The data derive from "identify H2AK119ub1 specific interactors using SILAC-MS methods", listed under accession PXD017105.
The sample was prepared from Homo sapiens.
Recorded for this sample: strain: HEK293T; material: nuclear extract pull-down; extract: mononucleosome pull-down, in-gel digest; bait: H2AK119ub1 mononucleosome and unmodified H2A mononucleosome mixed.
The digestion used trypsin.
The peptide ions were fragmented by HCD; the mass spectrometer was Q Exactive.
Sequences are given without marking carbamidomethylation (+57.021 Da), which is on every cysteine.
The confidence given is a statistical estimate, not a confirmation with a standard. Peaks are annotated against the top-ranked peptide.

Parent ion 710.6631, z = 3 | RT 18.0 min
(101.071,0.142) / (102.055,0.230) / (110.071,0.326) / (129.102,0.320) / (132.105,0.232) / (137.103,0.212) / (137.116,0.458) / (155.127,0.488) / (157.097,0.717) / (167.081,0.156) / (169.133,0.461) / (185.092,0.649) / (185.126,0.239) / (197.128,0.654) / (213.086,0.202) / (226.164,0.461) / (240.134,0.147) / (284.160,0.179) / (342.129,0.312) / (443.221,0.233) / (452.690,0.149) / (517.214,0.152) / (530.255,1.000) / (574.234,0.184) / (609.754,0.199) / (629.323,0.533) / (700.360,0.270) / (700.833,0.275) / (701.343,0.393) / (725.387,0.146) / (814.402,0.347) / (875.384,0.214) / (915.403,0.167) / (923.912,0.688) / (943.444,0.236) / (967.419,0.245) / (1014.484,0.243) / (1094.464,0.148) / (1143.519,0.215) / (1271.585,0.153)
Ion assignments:
mz,ion
185.126,y1 +R[Label:13C(6)15N(4)]
443.221,y4 +SGN
530.255,y5 +S
629.323,y6 +V
700.360,y7 +A
814.402,y8 +N
943.444,y9 +E
1014.484,y10 +A
1143.519,y11 +E
1271.585,y12 +Q
875.384,y16^2
923.912,y17^2 +P
967.419,y18^2 +S
197.128,b2 +VP
284.160,b3 +S
915.403,y17-17^2
169.133,a2
157.097,int PS-28
167.081,int PS-18
185.092,int PS
213.086,int PD
342.129,int PDE
101.071,immonium Q
102.055,immonium E
110.071,immonium H
Best candidate: VPSPPDEHQEAENAVSSGNR[Label:13C(6)15N(4)]
Conf.: very high, 99%
Mods: a heavy SILAC label on R20; Chemical formula: C80[13C]6H134N24[15N]4O35; Precursor error: +1.2 ppm; Matched intensity: 69%; Bonds covered: 13 of 19; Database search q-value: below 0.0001; Protein match: Nucleolar and spindle-associated protein 1 (NUSAP1, Q9BXS6); Residues: 133-152